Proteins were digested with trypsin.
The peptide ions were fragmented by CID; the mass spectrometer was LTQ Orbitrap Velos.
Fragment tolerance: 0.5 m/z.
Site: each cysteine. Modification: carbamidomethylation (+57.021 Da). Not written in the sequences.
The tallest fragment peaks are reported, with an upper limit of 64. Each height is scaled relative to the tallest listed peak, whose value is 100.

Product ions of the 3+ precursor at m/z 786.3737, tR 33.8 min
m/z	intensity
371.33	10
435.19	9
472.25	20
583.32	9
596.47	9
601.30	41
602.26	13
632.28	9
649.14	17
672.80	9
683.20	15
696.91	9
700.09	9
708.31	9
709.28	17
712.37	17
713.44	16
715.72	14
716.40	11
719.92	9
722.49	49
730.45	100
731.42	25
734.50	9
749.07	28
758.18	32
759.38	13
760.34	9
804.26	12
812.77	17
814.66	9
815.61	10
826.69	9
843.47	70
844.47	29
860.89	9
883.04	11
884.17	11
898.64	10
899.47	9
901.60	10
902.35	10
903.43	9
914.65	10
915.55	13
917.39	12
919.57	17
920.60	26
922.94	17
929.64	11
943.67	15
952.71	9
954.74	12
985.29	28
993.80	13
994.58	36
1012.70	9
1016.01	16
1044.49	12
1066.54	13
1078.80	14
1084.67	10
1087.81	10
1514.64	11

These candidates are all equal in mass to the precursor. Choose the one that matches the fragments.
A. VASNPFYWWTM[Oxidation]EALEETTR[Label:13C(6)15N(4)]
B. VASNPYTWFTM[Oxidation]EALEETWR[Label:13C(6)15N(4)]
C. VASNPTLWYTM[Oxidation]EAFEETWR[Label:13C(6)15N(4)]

B - VASNPYTWFTM[Oxidation]EALEETWR[Label:13C(6)15N(4)]. Totals of matched b and y ions: 3 for A, 13 for B and 6 for C.

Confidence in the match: 0.99
Fragment matches: y2 = 371.33, y3 = 472.25, y4 = 601.30, y5 = 730.45, y6 = 843.47, y7 = 914.65, y11²⁺ = 719.92, y12²⁺ = 812.77, b6 = 632.28, b8 = 919.57, b9 = 1066.54, b12²⁺ = 722.49, b13 = 1514.64, b13²⁺ = 758.18, b14²⁺ = 814.66, b16²⁺ = 943.67, y4-H2O = 583.32, y5-H2O = 712.37, b7-NH3 = 716.40, b13-H2O²⁺ = 749.07, y15²⁺ or b17²⁺ = 993.80, y4 M+1 = 602.26, y5 M+1 = 731.42, y6 M+1 = 844.47